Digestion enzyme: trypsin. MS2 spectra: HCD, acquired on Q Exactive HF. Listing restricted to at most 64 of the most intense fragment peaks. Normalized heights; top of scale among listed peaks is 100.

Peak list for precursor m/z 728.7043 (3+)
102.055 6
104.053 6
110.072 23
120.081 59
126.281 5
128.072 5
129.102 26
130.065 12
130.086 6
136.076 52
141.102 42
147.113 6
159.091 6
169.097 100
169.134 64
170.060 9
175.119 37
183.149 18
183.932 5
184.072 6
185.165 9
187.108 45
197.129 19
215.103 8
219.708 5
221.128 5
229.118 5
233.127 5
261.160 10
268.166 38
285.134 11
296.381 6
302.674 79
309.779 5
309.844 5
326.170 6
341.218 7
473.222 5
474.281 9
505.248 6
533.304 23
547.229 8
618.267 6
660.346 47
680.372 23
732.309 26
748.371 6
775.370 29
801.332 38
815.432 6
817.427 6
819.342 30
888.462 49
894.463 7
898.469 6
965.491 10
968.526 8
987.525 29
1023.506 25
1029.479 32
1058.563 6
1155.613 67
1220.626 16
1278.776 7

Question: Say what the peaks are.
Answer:
y1	175.119
y3	474.281
y5	660.346
y6	775.370
y7	888.462
y8	987.525
y9	1058.563
y10	1155.613
b2	285.134
b4	547.229
b5	618.267
b6	732.309
b7	819.342
b9	1029.479
b7-H2O	801.332
internal-PAV	268.166
E immonium	102.055
H immonium	110.072
F immonium	120.081
W immonium	159.091

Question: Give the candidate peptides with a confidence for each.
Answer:
1) HFDFANSPIPAVIDGEWIR | 99%

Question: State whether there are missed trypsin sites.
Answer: Zero.

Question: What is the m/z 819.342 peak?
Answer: The signal at m/z 819.342 is annotated b7: the first 7 residues (HFDFANS), charge 1+.